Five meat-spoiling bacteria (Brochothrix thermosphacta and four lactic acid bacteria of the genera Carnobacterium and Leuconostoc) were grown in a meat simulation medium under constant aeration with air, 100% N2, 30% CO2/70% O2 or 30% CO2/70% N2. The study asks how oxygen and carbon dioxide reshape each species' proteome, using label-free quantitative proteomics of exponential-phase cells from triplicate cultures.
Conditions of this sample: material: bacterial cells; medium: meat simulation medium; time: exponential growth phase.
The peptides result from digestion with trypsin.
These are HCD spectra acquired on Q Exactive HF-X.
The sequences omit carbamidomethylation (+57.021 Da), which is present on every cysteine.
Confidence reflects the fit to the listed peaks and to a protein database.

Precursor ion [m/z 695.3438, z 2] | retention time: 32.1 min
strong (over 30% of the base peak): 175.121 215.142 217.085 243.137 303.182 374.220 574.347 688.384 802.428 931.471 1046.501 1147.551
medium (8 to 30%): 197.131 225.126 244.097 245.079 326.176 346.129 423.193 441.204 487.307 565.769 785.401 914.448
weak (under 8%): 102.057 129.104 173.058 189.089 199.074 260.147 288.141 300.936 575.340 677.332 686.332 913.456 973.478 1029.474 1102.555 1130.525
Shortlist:
- ELTDENNSLAQR, probability 99%
PTMs: none
Molecular formula: C55H92N18O24
Monoisotopic mass: 1388.6532 Da
Precursor error: +14.3 ppm
Neutral mass: 1388.673 Da
Order not shown by the fragments: E1-L2, N7-S8
Fragment ions:
a2+ 215.142
y3+ 374.220
y7+ 802.428
y10+ 1147.551
y9+ 1046.501
y6+ 688.384
y8+ 931.471
b2+ 243.137
y2+ 303.182
y1+ 175.121
int(TD) 217.085
y4+ 487.307
b3-H2O+ 326.176
b2-H2O+ 225.126
b4-H2O+ 441.204
int(TDE) 346.129
int(DE) 245.079
int(EN) 244.097
y8-NH3+ 914.448
y7-NH3+ 785.401
y10-NH3++ 565.769
y10-NH3+ 1130.525
y8-H2O+ 913.456
a1+ 102.057
y9-NH3+ 1029.474
int(TD-H2O) 199.074
int(TD-CO) 189.089
precursor-H2O++ 686.332